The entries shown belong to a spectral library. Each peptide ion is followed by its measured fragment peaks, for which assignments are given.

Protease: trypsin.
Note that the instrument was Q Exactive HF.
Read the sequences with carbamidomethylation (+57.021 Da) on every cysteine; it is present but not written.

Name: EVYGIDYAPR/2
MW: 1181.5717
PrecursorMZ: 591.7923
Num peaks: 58
120.081 33
129.102 7
130.086 3
133.043 4
136.063 5
136.076 100 imm. Y
138.091 3
141.102 4 int(AP-CO)
143.117 7 int(GI-CO)
145.061 3
155.118 4
156.102 4
157.097 8
158.092 3 y1-NH3
169.097 7 int(AP)
171.076 3
171.113 4 int(GI)
175.118 19 y1
183.112 18
185.092 7
193.097 3
199.071 4
201.123 36 a2
205.096 4
216.097 4
229.117 4 b2
233.093 3
233.129 3
235.108 3 int(YA)
238.081 5
240.132 4
255.144 14 y2-NH3
262.118 4
265.116 4
272.170 9 y2
282.181 5
286.141 3 int(GID)
290.078 7
290.112 3
298.175 3
310.174 4
326.182 3 y3-NH3
334.113 6
343.207 3 y3
348.157 3
374.171 6 b3-H2O
383.762 3
390.208 5
485.181 3
491.257 4
506.273 29 y4
588.311 10
621.299 16 y5
626.980 3
734.382 6 y6
791.407 18 y7
816.383 8
954.460 12 y8
Posterior probability: 99%

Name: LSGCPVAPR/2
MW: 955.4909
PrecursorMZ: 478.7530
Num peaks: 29
120.081 24
129.102 8
133.043 31 imm. C(cam)
133.061 17
136.064 13
136.076 47
145.435 7
147.112 9
152.056 10
156.078 8
162.087 9
173.129 15 a2
175.119 9 y1
197.130 8
201.123 21 b2
205.394 8
219.383 7
240.134 15 b3-H2O
245.049 9
255.146 25 y2-NH3
272.170 10 y2
275.173 9
283.144 16
296.228 9
308.092 12
343.209 11 y3
539.327 100 y5
756.378 36 y7
843.410 36 y8
Posterior probability: 99%

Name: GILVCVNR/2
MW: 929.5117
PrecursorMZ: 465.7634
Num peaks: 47
120.081 29
129.067 3
129.103 19
129.113 5 imm. R
133.043 6 imm. C(cam)
136.062 9
136.076 29
143.106 5
143.118 91 a2
147.112 6
152.057 5
158.092 8 y1-NH3
171.113 35 b2
175.119 34 y1
185.165 36 int(LV-CO)
187.143 3
213.159 8 int(LV)
216.717 8
216.738 5
217.082 3
232.111 21 int(VC-CO)
233.164 6
235.117 4
239.174 6
246.178 4
255.109 4
260.107 11 int(VC)
266.123 4 y4-NH3^2+
272.135 20 y2-NH3
272.164 4
284.196 15 b3
289.161 10 y2
361.024 9
362.027 14
373.189 8 int(LVC)
388.230 17 y3
419.167 3
427.660 4
514.204 4
531.236 11 y4-NH3
532.228 4
548.174 6
548.261 100 y4
556.324 3
647.330 69 y5
661.989 3
760.413 45 y6
Posterior probability: 99%